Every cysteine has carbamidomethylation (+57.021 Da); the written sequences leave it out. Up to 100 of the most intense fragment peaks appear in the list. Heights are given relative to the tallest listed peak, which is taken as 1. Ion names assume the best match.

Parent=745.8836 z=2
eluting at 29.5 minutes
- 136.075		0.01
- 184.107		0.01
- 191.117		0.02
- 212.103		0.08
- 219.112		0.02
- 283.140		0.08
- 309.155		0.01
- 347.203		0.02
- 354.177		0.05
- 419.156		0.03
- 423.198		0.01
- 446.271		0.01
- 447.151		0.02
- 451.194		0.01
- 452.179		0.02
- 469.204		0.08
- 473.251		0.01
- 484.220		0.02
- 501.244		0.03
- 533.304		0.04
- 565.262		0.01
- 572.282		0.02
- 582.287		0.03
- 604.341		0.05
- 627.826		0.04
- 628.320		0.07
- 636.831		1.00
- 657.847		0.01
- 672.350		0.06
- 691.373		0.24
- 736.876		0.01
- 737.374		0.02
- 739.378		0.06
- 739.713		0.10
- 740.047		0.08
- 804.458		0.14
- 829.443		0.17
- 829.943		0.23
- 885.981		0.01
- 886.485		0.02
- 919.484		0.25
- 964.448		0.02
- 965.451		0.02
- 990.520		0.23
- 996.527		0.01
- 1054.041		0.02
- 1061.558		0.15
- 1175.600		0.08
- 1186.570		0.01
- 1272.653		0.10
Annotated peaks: 347.203 y3 +TAR | 446.271 y4 +V | 533.304 y5 +S | 604.341 y6 +A | 691.373 y7 +S | 804.458 y8 +I | 919.484 y9 +D | 990.520 y10 +A | 1061.558 y11 +A | 1175.600 y12 +N | 1272.653 y13 +P | 636.831 y13^2+ | 672.350 y14^2+ +A | 219.112 b2 +FA | 501.244 b5 +PNA | 572.282 b6 +A | 627.826 y13-H2O^2+ | 628.320 y13-NH3^2+ | 484.220 b5-NH3 | 191.117 a2 | 473.251 a5 | 736.876 precursor-H2O^2+ | 737.374 precursor-NH3^2+ | 184.107 internal PN-CO | 212.103 internal PN | 283.140 internal APN | 354.177 internal APNA | 469.204 internal PNAAD | 582.287 internal PNAADI
Assignment: FAPNAADISASVTAR, probability 99%
Intensity explained: 77% | Backbone bonds with an ion: 12 of 14 | From protein: IgGFc-binding protein N-terminal domain-containing protein (FEAC_00790, A0A0D8FYY6) | Protein positions: 193-207 | Precursor neutral mass: 1489.753 Da

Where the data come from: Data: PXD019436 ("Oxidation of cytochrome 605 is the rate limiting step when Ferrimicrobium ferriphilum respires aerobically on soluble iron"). The sample material stems from Ferrimicrobium acidiphilum DSM 19497. Conditions of this sample: strain: DSM 19497; material: cells. The proteins had been digested by trypsin. Instrument used: Orbitrap Fusion. Fragmentation used: HCD.